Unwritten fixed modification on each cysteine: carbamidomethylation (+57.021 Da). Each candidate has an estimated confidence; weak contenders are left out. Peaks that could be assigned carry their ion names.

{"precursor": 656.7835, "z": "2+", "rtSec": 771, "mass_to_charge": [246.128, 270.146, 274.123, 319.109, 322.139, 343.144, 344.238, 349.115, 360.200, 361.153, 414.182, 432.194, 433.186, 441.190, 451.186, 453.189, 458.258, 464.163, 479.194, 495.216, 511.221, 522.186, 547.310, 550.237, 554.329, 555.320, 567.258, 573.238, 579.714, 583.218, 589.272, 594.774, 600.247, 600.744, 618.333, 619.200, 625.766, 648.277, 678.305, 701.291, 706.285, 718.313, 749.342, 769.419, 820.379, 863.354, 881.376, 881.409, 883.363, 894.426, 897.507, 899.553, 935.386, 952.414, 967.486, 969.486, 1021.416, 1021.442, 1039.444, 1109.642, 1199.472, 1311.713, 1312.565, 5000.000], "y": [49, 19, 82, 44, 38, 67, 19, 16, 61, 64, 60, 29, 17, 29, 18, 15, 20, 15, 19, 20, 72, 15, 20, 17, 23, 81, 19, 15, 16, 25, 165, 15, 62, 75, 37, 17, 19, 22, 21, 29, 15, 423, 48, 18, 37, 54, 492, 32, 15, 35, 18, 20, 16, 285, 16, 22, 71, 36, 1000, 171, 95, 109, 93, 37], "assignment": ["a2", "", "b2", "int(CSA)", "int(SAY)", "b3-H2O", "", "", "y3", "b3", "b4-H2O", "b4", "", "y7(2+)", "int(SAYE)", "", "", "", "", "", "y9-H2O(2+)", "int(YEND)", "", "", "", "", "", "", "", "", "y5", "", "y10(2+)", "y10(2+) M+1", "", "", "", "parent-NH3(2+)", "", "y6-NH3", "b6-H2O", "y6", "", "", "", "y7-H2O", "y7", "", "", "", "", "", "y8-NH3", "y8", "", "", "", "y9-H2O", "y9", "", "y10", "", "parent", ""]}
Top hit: LCSAYENDNAR (very high, 99%)
Mods: only the fixed ones; Theoretical neutral mass: 1311.5514 Da; Precursor neutral mass: 1311.552 Da

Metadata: The sample was prepared from Adineta vaga. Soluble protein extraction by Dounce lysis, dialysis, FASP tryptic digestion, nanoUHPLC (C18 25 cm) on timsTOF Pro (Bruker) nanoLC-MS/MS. Experimental condition: material: whole animal soluble protein extract. The digestion used trypsin. The instrument used was timsTOF Pro.